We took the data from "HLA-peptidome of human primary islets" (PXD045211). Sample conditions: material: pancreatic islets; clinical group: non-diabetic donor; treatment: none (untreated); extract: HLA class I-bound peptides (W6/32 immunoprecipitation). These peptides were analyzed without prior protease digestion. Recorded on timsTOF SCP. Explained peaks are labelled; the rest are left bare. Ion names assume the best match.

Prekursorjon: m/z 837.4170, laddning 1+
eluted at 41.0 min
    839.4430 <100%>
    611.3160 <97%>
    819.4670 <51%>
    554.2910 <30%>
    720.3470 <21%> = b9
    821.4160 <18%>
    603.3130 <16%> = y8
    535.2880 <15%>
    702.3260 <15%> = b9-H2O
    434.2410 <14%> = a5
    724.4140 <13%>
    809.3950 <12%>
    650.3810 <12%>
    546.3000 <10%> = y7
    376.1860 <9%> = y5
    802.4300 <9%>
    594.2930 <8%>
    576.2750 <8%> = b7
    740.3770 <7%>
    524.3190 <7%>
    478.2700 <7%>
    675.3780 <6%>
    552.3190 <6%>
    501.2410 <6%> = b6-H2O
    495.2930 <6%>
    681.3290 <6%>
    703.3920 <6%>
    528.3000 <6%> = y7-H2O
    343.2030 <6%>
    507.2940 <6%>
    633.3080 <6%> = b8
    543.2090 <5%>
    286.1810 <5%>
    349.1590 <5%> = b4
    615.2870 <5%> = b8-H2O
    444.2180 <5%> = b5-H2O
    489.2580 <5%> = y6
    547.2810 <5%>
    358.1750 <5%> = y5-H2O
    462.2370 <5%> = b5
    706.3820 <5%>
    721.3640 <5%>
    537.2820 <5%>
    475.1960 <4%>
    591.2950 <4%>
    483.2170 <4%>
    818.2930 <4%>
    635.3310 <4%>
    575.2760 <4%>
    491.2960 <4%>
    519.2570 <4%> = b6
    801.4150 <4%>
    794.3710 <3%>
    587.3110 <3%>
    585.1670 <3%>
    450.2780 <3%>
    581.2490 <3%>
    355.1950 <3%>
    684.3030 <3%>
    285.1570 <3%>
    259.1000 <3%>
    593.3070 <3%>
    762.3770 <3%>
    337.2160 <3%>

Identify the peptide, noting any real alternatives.
SFGGLGGGSV (prob. 99%)

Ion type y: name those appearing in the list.
y5, y6, y7 and y8.